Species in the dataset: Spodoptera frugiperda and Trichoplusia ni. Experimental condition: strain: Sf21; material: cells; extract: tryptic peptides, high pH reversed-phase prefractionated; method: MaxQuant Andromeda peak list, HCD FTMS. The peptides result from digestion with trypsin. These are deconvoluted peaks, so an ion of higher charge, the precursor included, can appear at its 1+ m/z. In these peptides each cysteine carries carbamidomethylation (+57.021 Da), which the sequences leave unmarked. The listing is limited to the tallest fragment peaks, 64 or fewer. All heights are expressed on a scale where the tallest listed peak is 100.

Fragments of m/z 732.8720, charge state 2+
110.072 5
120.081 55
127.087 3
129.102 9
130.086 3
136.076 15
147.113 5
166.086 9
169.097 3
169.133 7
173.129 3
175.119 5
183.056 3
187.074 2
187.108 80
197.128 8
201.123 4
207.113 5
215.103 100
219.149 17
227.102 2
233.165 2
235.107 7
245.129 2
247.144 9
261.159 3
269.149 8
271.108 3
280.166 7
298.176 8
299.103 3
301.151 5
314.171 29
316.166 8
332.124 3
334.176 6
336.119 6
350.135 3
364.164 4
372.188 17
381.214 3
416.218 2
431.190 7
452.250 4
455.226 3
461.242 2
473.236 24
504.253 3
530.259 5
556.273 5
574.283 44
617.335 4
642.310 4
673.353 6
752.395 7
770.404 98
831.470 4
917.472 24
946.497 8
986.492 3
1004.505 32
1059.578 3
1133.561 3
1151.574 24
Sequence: DVVFSFPVTTAN[Ammonia-loss]GK (prob. 45%)
Neutral mass: 1463.729 Da
Peaks accounted for: 120.08 = imm F; 129.10 = y1-H2O; 130.09 = y1-NH3; 147.11 = y1; 169.13 = int PV-CO; 173.13 = int VT-CO; 187.11 = a2; 197.13 = int PV; 201.12 = int VT; 207.11 = int FS-CO; 215.10 = b2; 219.15 = int VF-CO; 235.11 = int FS; 245.13 = int FP; 247.14 = int VF; 280.17 = int PVT-H2O; 298.18 = int PVT; 301.15 = y3; 314.17 = b3; 316.17 = int VFS-H2O; 334.18 = int VFS; 372.19 = y4; 455.23 = y5-H2O; 461.24 = b4; 473.24 = y5; 530.26 = b5-H2O; 556.27 = y6-H2O; 574.28 = y6; 673.35 = y7; 752.40 = y8-H2O; 770.40 = y8; 917.47 = y9; 986.49 = y10-H2O; 1004.51 = y10; 1133.56 = y11-H2O; 1151.57 = y11